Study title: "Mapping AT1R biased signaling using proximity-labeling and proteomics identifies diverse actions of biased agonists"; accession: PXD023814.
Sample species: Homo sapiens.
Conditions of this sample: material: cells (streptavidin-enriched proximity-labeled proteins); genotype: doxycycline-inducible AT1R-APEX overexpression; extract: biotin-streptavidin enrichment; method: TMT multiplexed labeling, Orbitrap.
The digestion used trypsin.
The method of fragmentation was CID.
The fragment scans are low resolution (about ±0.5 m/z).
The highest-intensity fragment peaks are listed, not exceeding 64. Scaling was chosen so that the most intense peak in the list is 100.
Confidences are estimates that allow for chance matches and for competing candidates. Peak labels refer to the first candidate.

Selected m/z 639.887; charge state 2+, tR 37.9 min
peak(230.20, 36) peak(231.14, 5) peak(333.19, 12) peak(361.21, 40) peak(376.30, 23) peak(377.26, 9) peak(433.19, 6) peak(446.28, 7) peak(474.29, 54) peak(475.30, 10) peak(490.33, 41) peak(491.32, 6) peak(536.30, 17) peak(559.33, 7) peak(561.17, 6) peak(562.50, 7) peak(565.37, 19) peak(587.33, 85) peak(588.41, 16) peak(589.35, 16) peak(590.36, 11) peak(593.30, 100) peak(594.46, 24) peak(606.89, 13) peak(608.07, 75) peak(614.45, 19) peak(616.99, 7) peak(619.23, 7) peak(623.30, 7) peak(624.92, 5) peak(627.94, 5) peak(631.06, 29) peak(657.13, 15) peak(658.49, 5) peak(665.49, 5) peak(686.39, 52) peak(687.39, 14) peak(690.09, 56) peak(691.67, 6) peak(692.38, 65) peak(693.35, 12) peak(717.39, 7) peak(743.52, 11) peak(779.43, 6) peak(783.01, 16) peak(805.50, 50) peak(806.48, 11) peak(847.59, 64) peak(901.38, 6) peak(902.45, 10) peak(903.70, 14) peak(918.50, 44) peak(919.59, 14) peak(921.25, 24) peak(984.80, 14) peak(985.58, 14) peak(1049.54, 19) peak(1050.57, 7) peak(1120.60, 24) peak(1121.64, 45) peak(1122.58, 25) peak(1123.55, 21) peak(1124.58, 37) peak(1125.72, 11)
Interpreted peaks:
376.30 → y1 +K(tmt)
536.30 → y2 +C(cam)
593.30 → y3 +G
692.38 → y4 +V
805.50 → y5 +L
918.50 → y6 +L
361.21 → b1 +(tmt)-M
474.29 → b2 +L
587.33 → b3 +L
686.39 → b4 +V
743.52 → b5 +G
333.19 → a1
446.28 → a2
559.33 → a3
658.49 → a4
631.06 → precursor-H2O(2+)
475.30 → b2 iso1
588.41 → b3 iso1
594.46 → y3 iso1
687.39 → b4 iso1
693.35 → y4 iso1
806.48 → y5 iso1
919.59 → y6 iso1
Top hit: (tmt)-MLLVGC(cam)K(tmt) [secure]
Molecular formula: C51[13C]8H105N11[15N]2O13S2
Calculated mass: 1277.7605 Da
Backbone bonds with an ion: 6 of 6
Measured neutral mass: 1277.759 Da
Residues whose order the peaks leave open: none